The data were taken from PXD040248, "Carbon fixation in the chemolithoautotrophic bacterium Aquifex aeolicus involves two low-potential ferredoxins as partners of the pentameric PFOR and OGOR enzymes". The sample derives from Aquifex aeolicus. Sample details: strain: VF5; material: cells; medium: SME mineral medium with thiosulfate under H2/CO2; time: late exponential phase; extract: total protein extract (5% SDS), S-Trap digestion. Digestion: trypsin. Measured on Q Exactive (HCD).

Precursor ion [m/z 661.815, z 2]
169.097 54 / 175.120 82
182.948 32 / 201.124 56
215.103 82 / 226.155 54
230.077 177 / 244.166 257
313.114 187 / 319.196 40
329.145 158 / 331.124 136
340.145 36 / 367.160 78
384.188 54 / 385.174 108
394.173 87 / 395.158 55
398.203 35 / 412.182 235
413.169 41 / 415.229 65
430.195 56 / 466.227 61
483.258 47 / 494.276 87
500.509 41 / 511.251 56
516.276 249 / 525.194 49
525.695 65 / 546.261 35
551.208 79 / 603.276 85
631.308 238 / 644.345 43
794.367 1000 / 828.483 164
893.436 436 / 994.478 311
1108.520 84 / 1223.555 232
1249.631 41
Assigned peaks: 201.124 = TV internal; 215.103 = b2; 226.155 = y2-H2O; 230.077 = N(+0.98)N internal; 244.166 = y2; 313.114 = N(+0.98)NT-H2O internal; 329.145 = b3; 331.124 = N(+0.98)NT internal; 398.203 = y4-NH3; 412.182 = b4-H2O; 413.169 = b4-NH3; 415.229 = y4; 430.195 = b4; 511.251 = b5-H2O; 516.276 = y5; 603.276 = y11-H2O^2; 631.308 = y6; 794.367 = y7; 893.436 = y8; 994.478 = y9; 1108.520 = y10; 1223.555 = y11
First choice: VN(+0.98)NTVYDTGNPK
Confidence in the match: high
PTMs: deamidation on N2 | Formula: C56H87N15O22 | Calculated mass: 1321.6150 Da | Share of listed intensity explained: 76% | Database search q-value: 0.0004 | Source protein: UTP--glucose-1-phosphate uridylyltransferase (galF, O67602) | Species: Aquifex aeolicus | Observed mass: 1321.615 Da | Residues whose order the peaks leave open: G9-N10, P11-K12